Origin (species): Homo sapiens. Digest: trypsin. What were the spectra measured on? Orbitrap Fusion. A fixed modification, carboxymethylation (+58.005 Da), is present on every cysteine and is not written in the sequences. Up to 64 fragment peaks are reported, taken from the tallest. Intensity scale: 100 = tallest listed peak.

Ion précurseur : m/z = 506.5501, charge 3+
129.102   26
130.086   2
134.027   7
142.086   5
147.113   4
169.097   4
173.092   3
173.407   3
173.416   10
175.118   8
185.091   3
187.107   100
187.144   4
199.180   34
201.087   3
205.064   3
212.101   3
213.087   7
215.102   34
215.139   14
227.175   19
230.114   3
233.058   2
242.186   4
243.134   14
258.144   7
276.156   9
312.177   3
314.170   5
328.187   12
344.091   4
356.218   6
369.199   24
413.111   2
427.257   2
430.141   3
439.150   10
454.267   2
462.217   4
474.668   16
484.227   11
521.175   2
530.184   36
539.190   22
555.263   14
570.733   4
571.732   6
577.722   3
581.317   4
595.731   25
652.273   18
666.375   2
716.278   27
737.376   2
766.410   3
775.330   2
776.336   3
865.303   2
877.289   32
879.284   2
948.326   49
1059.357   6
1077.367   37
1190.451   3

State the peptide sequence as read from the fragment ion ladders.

Precursor m/z = 506.5501, charge = 3+, neutral mass = 1516.628 Da.

In the y series, reading runs from the C-terminus and begins at water plus a proton (19.018):
y1 175.118: +156.100 = R
y2 312.177: +137.059 = H
y3 369.199: +57.022 = G
y4 484.227: +115.028 = D
y5 555.263: +71.036 = A
y6 716.278: +161.015 = C(+58.01)
y7 877.289: +161.011 = C(+58.01)
y8 948.326: +71.037 = A
y9 1077.367: +129.041 = E
y10 1190.451: +113.084 = L/I
Subtracting the last y ion from MH+: 327.18 = an open gap

b ions in order from the N-terminus, measured from a proton (1.007):
b2 215.102: +214.095 = a gap that could be D + V
b3 328.187: +113.085 = L/I

Result: [gap 214.095]LLEACCADGHR, incomplete where a mass is shown. Leu and Ile weigh the same, so both are written L.

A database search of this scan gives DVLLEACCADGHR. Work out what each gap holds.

Gap 214.095 -> DV (214.095)
The whole peptide comes to 1516.629 Da, against 1516.628 measured.

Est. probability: 0.99
Identified fragments:
mz,ion
173.092,EA-CO internal
175.118,y1
187.107,a2
199.180,LL-CO internal
201.087,EA internal
205.064,AC-CO internal
215.102,b2
215.139,LE-CO internal
227.175,LL internal
233.058,AC internal
243.134,LE internal
312.177,y2
314.170,LEA internal
328.187,b3
356.218,LLE internal
369.199,y3
427.257,LLEA internal
430.141,y7-H2O++
439.150,y7++
474.668,y8++
484.227,y4
530.184,y9-H2O++
539.190,y9++
555.263,y5
595.731,y10++
652.273,y11++
716.278,y6
877.289,y7
948.326,y8
1059.357,y9-H2O
1077.367,y9
1190.451,y10